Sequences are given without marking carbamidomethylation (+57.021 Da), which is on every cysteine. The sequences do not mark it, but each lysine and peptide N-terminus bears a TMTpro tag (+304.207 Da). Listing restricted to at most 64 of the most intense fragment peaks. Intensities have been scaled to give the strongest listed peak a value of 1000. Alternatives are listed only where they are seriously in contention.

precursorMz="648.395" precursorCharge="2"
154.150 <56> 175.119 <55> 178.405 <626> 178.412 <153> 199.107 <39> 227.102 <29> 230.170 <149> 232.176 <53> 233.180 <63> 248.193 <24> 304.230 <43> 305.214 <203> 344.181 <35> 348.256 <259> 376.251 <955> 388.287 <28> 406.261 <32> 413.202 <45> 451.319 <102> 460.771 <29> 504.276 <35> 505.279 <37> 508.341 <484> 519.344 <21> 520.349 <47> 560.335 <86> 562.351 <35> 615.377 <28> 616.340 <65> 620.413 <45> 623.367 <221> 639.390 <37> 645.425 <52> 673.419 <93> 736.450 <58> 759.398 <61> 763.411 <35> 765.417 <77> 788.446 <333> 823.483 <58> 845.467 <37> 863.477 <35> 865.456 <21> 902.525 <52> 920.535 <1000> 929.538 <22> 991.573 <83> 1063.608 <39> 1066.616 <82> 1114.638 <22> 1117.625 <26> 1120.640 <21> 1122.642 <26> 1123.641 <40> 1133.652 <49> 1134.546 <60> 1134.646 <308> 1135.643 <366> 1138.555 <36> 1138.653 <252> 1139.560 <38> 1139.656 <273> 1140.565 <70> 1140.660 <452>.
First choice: APSIDGK 0.99
Molecular formula: C45[13C]14H100N10[15N]4O17 | Explained intensity: 49% | Bonds covered: 6 of 6 | Organism: Homo sapiens | Order not shown by the fragments: none
Fragment annotation:
mz,ion
305.21,whole tag
348.26,a1
376.25,b1
413.20,internal PSID
451.32,y1
460.77,y6++
508.34,y2
560.34,b3
623.37,y3
639.39,precursor-H2O++
645.43,a4
673.42,b4
736.45,y4
788.45,b5
823.48,y5
845.47,b6
902.53,y6-H2O
920.54,y6

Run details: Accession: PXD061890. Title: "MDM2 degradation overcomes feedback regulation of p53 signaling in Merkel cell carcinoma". The sample under study is from Homo sapiens. Peptides were produced with trypsin as the protease. How were the spectra acquired? On Orbitrap Fusion Lumos, using HCD.